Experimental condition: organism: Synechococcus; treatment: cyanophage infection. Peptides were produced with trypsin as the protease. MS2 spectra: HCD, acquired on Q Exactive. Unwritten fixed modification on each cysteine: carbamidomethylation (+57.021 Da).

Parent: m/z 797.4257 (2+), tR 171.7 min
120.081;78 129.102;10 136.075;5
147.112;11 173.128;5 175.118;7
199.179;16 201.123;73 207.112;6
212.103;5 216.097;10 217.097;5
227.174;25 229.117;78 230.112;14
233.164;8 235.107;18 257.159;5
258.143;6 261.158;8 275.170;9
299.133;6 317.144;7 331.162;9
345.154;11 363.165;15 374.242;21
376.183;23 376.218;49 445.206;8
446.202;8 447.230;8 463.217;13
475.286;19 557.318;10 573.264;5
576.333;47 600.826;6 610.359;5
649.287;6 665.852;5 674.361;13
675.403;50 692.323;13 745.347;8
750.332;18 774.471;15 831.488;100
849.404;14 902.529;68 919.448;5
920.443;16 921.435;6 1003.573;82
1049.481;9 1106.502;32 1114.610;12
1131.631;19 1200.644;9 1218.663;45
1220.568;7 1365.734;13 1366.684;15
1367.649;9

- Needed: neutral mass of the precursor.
  Take the m/z, subtract 1.00728, multiply what remains by 2, and you get 1592.837 Da.

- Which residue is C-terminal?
  Lysine, K.

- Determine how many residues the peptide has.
  15 residues long.

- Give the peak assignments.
  * 147.11 = y1
* 275.17 = y2
* 376.22 = y3
* 475.29 = y4
* 576.33 = y5
* 675.40 = y6
* 774.47 = y7
* 831.49 = y8
* 902.53 = y9
* 1003.57 = y10
* 1131.63 = y11
* 1218.66 = y12
* 1365.73 = y13
* 229.12 = b2
* 376.18 = b3
* 463.22 = b4
* 692.32 = b6
* 919.45 = b9
* 129.10 = y1-H2O
* 257.16 = y2-H2O
* 258.14 = y2-NH3
* 1114.61 = y11-NH3
* 557.32 = y11-H2O^2
* 600.83 = y12-H2O^2
* 674.36 = y13-H2O^2
* 445.21 = b4-H2O
* 573.26 = b5-H2O
* 745.35 = b7-H2O
* 201.12 = a2
* 207.11 = int. FS-CO
* 212.10 = int. QT-H2O
* 216.10 = int. SQ
* 217.10 = int. FS-H2O
* 230.11 = int. QT
* 233.16 = int. IF-CO
* 235.11 = int. FS
* 261.16 = int. IF
* 299.13 = int. SQT-H2O
* 317.14 = int. SQT
* 345.15 = int. FSQ-H2O
* 363.17 = int. FSQ
* 120.08 = immonium F

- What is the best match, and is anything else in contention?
  #1 DIFSQTAGVVTVTQK | 99%

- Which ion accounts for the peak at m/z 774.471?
  Ion y7 is the peak at m/z 774.471: the last 7 residues (VVTVTQK), charge 1+.

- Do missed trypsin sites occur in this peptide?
  No missed sites.